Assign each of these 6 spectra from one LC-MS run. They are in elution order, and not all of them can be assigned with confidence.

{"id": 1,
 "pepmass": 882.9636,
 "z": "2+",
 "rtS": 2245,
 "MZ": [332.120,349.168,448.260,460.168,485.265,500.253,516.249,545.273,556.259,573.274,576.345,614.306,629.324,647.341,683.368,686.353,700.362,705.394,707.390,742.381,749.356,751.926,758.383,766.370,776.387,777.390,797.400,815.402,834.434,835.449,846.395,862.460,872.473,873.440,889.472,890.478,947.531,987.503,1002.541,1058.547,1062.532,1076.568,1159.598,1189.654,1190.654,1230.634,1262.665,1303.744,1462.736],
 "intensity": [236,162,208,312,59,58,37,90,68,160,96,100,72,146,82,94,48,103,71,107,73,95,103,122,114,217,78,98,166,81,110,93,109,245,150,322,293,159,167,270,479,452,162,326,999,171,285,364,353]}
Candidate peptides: {"MEAQILELEEKFPGK via the M+3 peak": "99%"}
Peak identities: 448.260 y4, 485.265 internal-LELE, 573.274 b5, 576.345 y5, 686.353 b6, 705.394 y6, 707.390 y12-NH3^2+, 797.400 b7-H2O, 815.402 b7, 834.434 y7, 872.473 p-H2O^2+, 947.531 y8, 1058.547 y9-H2O, 1076.568 y9, 1189.654 y10, 1190.654 y10 isotope

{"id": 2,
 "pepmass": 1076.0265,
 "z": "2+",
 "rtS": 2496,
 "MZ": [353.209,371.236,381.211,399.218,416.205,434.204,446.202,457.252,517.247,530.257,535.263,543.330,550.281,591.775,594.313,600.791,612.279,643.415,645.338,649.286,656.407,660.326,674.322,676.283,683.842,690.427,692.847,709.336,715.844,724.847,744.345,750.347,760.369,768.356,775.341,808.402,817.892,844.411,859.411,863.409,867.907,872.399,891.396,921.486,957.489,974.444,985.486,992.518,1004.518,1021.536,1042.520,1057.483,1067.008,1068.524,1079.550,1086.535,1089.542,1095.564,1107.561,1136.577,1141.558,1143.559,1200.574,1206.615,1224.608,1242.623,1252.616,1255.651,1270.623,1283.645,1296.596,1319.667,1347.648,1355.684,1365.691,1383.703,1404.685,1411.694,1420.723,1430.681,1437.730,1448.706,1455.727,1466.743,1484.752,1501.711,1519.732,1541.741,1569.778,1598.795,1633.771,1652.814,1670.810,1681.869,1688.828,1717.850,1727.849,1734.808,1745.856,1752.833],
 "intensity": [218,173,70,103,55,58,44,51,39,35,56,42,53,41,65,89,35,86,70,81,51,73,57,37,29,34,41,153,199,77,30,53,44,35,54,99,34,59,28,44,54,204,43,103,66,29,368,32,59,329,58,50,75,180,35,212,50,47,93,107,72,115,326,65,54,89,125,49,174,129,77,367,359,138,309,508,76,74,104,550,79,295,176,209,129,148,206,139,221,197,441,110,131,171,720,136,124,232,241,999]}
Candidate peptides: {"ELGVPIVM(+15.99)HDYLTGGFTANT": "98%"}
Precursor error: +1.4 ppm
Peak identities: 381.211 b4-H2O, 399.218 b4, 434.204 internal-FTAN, 457.252 internal-PIVM(+15.99), 594.313 internal-PIVM(+15.99)H, 649.286 y7-H2O, 690.427 b7-H2O, 709.336 internal-PIVM(+15.99)HD, 750.347 y8-H2O, 768.356 y8, 863.409 y9-H2O, 867.907 y16-H2O^2+, 992.518 b9, 1067.008 p-H2O^2+, 1089.542 b10-H2O, 1107.561 b10, 1206.615 b11-CH4SO, 1242.623 a11, 1252.616 b11-H2O, 1270.623 b11, 1296.596 y12, 1365.691 b12-H2O, 1383.703 b12, 1466.743 b13-H2O, 1484.752 b13, 1541.741 b14, 1598.795 b15, 1681.869 b16-CH4SO, 1688.828 y16-CH4SO, 1727.849 b16-H2O, 1734.808 y16-H2O, 1745.856 b16, 1752.833 y16

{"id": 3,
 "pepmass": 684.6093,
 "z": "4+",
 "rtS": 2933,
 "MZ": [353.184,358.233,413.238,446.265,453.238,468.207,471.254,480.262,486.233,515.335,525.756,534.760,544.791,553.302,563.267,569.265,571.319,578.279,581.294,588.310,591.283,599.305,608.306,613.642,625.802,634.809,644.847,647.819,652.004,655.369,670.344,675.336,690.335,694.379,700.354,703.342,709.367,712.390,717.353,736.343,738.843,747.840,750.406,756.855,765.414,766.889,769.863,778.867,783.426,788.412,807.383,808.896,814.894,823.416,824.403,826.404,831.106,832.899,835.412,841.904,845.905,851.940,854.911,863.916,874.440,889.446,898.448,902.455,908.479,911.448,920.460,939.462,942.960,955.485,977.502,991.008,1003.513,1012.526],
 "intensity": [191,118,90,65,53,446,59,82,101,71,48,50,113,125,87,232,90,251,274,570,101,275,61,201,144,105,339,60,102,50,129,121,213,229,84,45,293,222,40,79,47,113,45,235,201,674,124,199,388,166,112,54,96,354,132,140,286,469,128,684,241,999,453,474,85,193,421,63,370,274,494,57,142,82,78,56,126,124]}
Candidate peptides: {"ELQDIIAILGLDELSEEDRLTVAR with an aluminium ion in place of three protons (+23.958 Da); the site is not settled": "90%"}
Peak identities: 353.184 b3-H2O, 358.233 y6^2+, 413.238 internal-DIIA, 446.265 y4, 468.207 b4-H2O, 471.254 y8-H2O^2+, 480.262 y8^2+, 544.791 y9^2+, 581.294 b5-H2O, 588.310 y10^2+, 599.305 b5, 644.847 y11^2+, 675.336 y18^3+, 694.379 b6-H2O, 700.354 y12-H2O^2+, 709.367 y12^2+, 712.390 b6, 765.414 b7-H2O, 769.863 y13-H2O^2+, 778.867 y13^2+, 783.426 b7, 826.404 y14-H2O^2+, 835.412 y14^2+, 854.911 y15-H2O^2+, 863.916 y15^2+, 911.448 y16-H2O^2+, 920.460 y16^2+, 1003.513 y18-H2O^2+, 1012.526 y18^2+

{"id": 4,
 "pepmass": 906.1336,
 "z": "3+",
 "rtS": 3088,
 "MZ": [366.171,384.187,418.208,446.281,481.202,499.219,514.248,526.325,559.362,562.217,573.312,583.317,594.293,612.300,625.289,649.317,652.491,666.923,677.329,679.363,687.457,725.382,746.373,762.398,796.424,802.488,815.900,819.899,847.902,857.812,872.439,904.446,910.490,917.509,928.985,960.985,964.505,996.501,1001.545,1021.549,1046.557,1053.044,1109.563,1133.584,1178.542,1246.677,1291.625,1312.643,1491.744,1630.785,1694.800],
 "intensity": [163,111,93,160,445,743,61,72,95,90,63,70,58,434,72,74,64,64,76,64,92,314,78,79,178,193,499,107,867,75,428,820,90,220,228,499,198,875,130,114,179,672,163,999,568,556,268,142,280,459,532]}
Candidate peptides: {"(+27.99)-NLQDIIAILGM(+15.99)DELSEDDKLTVAR": "80%", "none of these": "20%"}
Peak identities: 366.171 b3-H2O, 384.187 b3, 481.202 b4-H2O, 499.219 b4, 559.362 y5, 594.293 b5-H2O, 612.300 b5, 679.363 y12-H2O^2+, 687.457 y6, 725.382 b6, 796.424 b7, 802.488 y7, 815.900 y15-CH4SO^2+, 847.902 y15^2+, 904.446 y16^2+, 917.509 y8, 928.985 y17-CH4SO^2+, 960.985 y17^2+, 964.505 y18-CH4SO^2+, 996.501 y18^2+, 1046.557 y9, 1053.044 y19^2+, 1133.584 y10, 1246.677 y11, 1694.800 y15

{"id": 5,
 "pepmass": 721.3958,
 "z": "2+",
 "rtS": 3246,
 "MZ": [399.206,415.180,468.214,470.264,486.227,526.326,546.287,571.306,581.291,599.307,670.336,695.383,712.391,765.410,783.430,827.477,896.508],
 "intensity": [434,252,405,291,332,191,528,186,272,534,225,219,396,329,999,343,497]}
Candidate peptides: {"ELQDIIAILGLDE": "90%"}
Precursor error: +4.1 ppm
Peak identities: 415.180 y4-H2O, 468.214 b4-H2O, 470.264 internal-LQDI, 486.227 b4, 546.287 y5, 581.291 b5-H2O, 599.307 b5, 712.391 b6, 765.410 b7-H2O, 783.430 b7, 896.508 b8

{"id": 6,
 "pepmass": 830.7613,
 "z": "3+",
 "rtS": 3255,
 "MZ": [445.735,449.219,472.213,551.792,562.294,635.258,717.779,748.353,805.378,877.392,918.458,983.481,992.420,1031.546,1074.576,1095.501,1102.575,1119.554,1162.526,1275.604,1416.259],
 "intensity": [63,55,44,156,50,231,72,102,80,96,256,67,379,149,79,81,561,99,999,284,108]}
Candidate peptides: {"(+27.99)-YKELQDIIAILGLDELSEEDR": "70%", "YK(+27.99)ELQDIIAILGLDELSEEDR": "10%", "none of these": "20%"}
Peak identities, assuming the first: 551.792 b9^2+, 562.294 b4, 635.258 y5, 748.353 y6, 805.378 b6, 877.392 y7, 918.458 b7, 992.420 y8, 1031.546 b8, 1102.575 b9, 1162.526 y10, 1275.604 y11

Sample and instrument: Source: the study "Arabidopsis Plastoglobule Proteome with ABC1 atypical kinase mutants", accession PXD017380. The sample under study is from Arabidopsis thaliana. Sample details: strain: Col-0; time: 2.5 weeks growth; medium: soil, 16 hour photoperiod. Protease: trypsin. Instrument for these spectra: Q Exactive.